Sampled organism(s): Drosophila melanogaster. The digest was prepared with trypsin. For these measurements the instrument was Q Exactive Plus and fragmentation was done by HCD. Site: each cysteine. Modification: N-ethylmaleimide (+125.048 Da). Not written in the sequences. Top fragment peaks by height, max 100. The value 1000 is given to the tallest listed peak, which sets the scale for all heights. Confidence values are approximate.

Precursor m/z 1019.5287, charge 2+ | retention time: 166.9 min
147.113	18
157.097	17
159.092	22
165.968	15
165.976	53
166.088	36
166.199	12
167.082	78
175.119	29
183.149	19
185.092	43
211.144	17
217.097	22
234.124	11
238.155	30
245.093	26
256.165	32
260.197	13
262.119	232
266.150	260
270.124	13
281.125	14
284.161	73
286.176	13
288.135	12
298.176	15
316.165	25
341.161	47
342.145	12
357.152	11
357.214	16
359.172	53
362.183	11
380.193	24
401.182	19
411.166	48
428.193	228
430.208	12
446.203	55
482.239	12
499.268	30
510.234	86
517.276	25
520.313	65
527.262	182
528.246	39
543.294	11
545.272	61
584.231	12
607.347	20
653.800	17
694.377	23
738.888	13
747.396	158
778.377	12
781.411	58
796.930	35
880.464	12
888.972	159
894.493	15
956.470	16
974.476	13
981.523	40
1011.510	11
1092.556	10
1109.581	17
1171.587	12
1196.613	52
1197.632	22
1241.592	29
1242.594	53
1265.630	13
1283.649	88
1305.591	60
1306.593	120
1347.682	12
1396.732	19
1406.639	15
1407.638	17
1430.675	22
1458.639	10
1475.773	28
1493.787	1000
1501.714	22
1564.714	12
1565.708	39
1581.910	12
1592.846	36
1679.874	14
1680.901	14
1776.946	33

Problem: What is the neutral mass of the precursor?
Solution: The m/z less the proton mass (1.00728), all multiplied by 2, is 2037.043 Da.

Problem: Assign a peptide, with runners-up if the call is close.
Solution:
- FNPSVPLSSQSLSSSPYLK (99%)

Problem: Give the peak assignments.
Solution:
y1 147.113
y2 260.197
y4 520.313
y5 607.347
y6 694.377
y7 781.411
y8 894.493
y9 981.523
y10 1109.581
y11 1196.613
y12 1283.649
y13 1396.732
y14 1493.787
y14++ 747.396
y15 1592.846
y15++ 796.930
y16 1679.874
y17 1776.946
y17++ 888.972
b2 262.119
b3 359.172
b4 446.203
b5 545.272
y10-NH3 1092.556
y12-H2O 1265.630
y14-H2O 1475.773
y14-NH3++ 738.888
y17-NH3++ 880.464
b2-NH3 245.093
b3-H2O 341.161
b3-NH3 342.145
b4-H2O 428.193
b5-H2O 527.262
b5-NH3 528.246
b15-NH3 1501.714
a2 234.124
a5 517.276
internal PS-CO 157.097
internal PS-H2O 167.082
internal PL-CO 183.149
internal PS 185.092
internal PL 211.144
internal PSV-H2O 266.150
internal PSV 284.161
internal PLS 298.176

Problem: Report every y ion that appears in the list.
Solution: y1, y2, y4, y5, y6, y7, y8, y9, y10, y11, y12, y13, y14, y15, y16 and y17.

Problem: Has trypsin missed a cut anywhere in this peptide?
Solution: None.

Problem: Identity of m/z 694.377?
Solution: m/z 694.377 represents y6, namely the last 6 residues (SSPYLK), charge 1+.